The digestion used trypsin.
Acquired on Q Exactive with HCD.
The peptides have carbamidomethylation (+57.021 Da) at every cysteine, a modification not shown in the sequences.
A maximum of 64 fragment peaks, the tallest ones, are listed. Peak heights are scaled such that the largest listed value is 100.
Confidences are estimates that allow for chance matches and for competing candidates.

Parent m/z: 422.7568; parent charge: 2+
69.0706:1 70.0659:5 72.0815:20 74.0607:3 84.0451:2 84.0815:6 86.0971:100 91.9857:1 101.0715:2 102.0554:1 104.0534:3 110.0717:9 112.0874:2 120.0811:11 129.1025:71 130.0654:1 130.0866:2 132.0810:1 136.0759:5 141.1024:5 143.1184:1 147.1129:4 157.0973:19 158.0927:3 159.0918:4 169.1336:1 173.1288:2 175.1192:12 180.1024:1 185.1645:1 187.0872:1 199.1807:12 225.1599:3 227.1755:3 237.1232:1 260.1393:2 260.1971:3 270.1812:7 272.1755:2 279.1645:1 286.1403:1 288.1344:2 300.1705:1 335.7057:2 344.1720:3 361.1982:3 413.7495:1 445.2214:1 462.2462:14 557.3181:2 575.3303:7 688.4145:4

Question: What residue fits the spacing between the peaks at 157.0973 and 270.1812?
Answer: The residue mass of leucine or isoleucine (L/I) is 113.0841, which matches the gap of 113.0839.

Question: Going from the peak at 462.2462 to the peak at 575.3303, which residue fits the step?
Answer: The separation is 113.0841, consistent with leucine or isoleucine (L/I) at residue mass 113.0841.

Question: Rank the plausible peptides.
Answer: GVLLTWR
Estimated confidence: 98%

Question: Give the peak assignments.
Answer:
72.0815	Imm-V
74.0607	Imm-T
86.0971	Imm-L/I
112.0874	Imm-R-NH3
129.1025	a2+
157.0973	b2+
158.0927	y1-NH3+
159.0918	Imm-W
175.1192	y1+
199.1807	internal LL-CO
227.1755	internal LL
260.1393	internal TW-CO
270.1812	b3+
279.1645	y4-H2O++
288.1344	internal TW
335.7057	y5-H2O++
344.1720	y2-NH3+
361.1982	y2+
413.7495	precursor-H2O++
445.2214	y3-NH3+
462.2462	y3+
557.3181	y4-H2O+
575.3303	y4+
688.4145	y5+

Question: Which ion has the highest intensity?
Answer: mz=86.0971; ion=Imm-L/I; description=the immonium ion of leucine or isoleucine

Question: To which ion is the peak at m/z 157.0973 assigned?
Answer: The annotation at m/z 157.0973 is b2+, which stands for the first 2 residues (GV), charge 1+.

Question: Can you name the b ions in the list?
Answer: b2 and b3.

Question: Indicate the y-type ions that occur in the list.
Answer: y1, y2, y3, y4 and y5.